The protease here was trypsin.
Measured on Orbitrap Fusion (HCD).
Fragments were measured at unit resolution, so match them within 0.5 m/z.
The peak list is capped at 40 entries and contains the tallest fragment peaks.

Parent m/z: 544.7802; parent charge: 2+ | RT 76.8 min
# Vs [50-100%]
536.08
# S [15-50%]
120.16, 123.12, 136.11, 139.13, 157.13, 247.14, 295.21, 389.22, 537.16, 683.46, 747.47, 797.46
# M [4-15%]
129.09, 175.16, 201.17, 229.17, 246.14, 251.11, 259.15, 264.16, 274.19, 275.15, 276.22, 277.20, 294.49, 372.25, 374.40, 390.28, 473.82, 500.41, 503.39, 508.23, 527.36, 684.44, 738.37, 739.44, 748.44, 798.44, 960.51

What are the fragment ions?
175.16 (y1 +R) | 276.22 (y2 +T) | 683.46 (y5 +FFL) | 797.46 (y6 +N) | 960.51 (y7 +Y) | 157.13 (y1-H2O) | 259.15 (y2-NH3) | 372.25 (y3-NH3) | 274.19 (b2-H2O) | 275.15 (b2-NH3) | 264.16 (a2) | 389.22 (y3 or b3-NH3) | 536.08 (parent-H2O^2) | 120.16 (F immonium) | 136.11 (Y immonium) | 684.44 (y5+i) | 798.44 (y6+i)

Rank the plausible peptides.
QYNFFLTR (prob. 0.99)

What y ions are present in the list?
y1, y2, y5, y6 and y7.

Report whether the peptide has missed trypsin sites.
The peptide contains none.

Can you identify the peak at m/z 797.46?
m/z 797.46 is y6: the last 6 residues (NFFLTR), charge 1+.